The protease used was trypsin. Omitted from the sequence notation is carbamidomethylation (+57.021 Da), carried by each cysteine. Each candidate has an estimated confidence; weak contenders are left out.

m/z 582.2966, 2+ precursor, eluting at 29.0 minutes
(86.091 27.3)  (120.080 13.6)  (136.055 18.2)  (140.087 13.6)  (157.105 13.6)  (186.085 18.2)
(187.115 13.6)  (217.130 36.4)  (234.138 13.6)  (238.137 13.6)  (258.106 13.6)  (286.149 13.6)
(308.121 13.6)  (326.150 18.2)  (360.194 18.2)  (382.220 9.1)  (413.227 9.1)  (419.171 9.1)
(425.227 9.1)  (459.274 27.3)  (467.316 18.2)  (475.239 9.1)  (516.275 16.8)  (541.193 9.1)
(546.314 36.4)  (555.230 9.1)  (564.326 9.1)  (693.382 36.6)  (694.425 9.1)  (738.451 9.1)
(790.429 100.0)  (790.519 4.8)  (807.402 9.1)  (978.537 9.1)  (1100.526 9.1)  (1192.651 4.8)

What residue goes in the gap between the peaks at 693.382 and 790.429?
It works out to 97.047, which fits proline (P) (residue mass 97.053).

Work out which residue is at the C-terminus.
Arginine (R).

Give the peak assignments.
y3 = 360.194, y4 = 459.274, y5 = 546.314, y6 = 693.382, y7 = 790.429, y9 = 978.537, b2 = 186.085, y2-NH3 = 286.149, internal-SV = 187.115, imm. F = 120.080

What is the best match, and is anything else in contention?
QGSTPFSVGQR, 0.99

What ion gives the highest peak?
At m/z 790.429: y7, corresponding to the last 7 residues (PFSVGQR), charge 1+.